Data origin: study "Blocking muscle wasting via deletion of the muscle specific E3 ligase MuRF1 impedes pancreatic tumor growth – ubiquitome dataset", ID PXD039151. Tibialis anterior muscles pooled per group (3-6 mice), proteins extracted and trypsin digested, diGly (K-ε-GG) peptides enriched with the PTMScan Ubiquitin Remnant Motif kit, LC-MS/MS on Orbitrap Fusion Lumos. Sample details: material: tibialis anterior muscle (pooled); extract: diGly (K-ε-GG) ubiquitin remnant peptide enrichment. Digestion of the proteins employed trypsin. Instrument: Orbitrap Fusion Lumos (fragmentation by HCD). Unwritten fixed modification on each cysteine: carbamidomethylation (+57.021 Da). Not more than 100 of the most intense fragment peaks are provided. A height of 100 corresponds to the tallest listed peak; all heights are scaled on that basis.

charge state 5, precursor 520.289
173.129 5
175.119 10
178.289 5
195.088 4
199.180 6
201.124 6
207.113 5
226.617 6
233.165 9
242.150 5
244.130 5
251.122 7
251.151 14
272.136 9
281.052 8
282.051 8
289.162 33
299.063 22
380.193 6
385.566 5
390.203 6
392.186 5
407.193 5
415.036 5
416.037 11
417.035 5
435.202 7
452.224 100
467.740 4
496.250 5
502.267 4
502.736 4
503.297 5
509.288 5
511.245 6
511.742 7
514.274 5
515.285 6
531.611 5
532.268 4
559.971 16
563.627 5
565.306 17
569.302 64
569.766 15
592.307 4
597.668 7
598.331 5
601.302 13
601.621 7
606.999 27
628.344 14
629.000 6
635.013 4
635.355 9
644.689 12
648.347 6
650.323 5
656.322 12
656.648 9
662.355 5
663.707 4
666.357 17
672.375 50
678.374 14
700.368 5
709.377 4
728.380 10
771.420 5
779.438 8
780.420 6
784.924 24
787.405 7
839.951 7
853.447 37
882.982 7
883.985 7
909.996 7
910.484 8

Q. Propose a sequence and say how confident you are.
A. IHEYKRQLLNCLHIITLYNR (0.99)

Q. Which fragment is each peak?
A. y1 = 175.119, y3 2+ = 226.617, QL internal = 242.150, b2 = 251.151, b4 2+ = 272.136, y2 = 289.162, b3 = 380.193, y3-NH3 = 435.202, y3 = 452.224, y4 = 565.306, b13 3+ = 569.302, b14 3+ = 606.999, b15 3+ = 644.689, y5-H2O = 648.347, y5 = 666.357, b16 3+ = 678.374, y11-NH3 2+ = 700.368, b11 2+ = 728.380, y6 = 779.438, b12 2+ = 784.924, b13 2+ = 853.447, b14 2+ = 909.996

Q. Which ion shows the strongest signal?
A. m/z 452.224: y3, the last 3 residues (YNR), charge 1+.

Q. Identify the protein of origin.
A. Glycogen phosphorylase, muscle form (Pygm, Q9WUB3), residues 571 to 590 (shared; other genes: 1).

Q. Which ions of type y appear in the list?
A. y1, y2, y3, y4, y5 and y6.